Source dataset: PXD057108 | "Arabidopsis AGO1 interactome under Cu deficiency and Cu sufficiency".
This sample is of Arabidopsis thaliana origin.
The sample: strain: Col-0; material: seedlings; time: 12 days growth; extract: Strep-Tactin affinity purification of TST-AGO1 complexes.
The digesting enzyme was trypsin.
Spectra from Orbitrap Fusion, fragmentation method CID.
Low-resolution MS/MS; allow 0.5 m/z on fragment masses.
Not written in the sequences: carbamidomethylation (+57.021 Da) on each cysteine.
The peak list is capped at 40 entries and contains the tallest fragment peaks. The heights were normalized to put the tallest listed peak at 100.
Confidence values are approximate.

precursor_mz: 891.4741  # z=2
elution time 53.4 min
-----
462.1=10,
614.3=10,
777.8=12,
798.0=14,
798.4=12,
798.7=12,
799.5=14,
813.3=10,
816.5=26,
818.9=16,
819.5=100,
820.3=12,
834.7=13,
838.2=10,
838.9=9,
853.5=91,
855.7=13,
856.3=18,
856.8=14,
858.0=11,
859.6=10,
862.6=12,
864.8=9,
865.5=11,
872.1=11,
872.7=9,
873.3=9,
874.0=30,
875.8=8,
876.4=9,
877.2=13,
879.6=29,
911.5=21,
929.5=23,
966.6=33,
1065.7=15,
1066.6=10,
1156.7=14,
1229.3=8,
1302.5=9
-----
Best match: EAISASSAVLPAANIDPR
Reliability: about even, 60%
Alternatives: none of these (about even, 40%)
Neutral mass: 1780.934 Da
Fragment matches: 614.3: y5; 798.4: b9-H2O; 816.5: b9; 853.5: y8; 911.5: b10-H2O; 929.5: b10; 966.6: y9; 1065.7: y10; 1066.6: y10 isotope